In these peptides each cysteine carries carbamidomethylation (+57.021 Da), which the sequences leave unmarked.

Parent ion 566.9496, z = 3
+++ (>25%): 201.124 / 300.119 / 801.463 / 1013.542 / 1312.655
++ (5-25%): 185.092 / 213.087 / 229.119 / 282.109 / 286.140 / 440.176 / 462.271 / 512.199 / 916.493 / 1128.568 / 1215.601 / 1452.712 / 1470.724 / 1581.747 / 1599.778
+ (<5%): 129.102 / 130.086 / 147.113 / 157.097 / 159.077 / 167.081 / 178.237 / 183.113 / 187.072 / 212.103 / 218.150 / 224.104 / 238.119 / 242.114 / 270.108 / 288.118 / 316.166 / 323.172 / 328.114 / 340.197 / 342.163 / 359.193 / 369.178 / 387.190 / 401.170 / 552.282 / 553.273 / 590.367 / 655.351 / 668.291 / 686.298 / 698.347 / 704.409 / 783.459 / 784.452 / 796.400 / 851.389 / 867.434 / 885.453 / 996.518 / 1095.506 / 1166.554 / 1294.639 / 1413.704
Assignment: VEGTPSDPDPNKPFAK
Posterior probability: 99%
Modified residues: none
Theoretical neutral mass: 1697.8261 Da
Explained intensity: 94%
Bonds covered: 15 of 15
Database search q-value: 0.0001
Peak annotations: 129.102 [y1-H2O]; 130.086 [y1-NH3]; 147.113 [y1]; 157.097 [int. PS-CO]; 159.077 [int. GT]; 167.081 [int. PS-H2O]; 183.113 [y3²⁺]; 185.092 [int. PS]; 187.072 [int. EG]; 201.124 [a2]; 212.103 [int. PN]; 213.087 [int. DP]; 218.150 [y2]; 229.119 [b2]; 270.108 [int. EGT-H2O]; 282.109 [int. PSD-H2O]; 286.140 [b3]; 288.118 [int. EGT]; 300.119 [int. PSD]; 316.166 [int. PFA]; 328.114 [int. DPD]; 340.197 [int. PNK]; 359.193 [a4]; 369.178 [b4-H2O]; 387.190 [b4]; 401.170 [int. TPSD]; 462.271 [y4]; 512.199 [int. PSDPD]; 552.282 [int. PDPNK]; 590.367 [y5]; 668.291 [b7-H2O]; 686.298 [b7]; 698.347 [y13-H2O²⁺]; 704.409 [y6]; 801.463 [y7]; 916.493 [y8]; 996.518 [y9-NH3]; 1013.542 [y9]; 1128.568 [y10]; 1215.601 [y11]; 1294.639 [y12-H2O]; 1312.655 [y12]; 1413.704 [y13]; 1452.712 [y14-H2O]; 1470.724 [y14]; 1581.747 [y15-H2O]; 1599.778 [y15]

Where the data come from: Organisms in this study: Spodoptera frugiperda and Trichoplusia ni. Recorded for this sample: strain: High Five; material: cells; extract: tryptic peptides, high pH reversed-phase prefractionated; method: MaxQuant Andromeda peak list, HCD FTMS. Digestion: trypsin. Where isotope peaks gave a fragment's charge, it was converted to its singly charged m/z.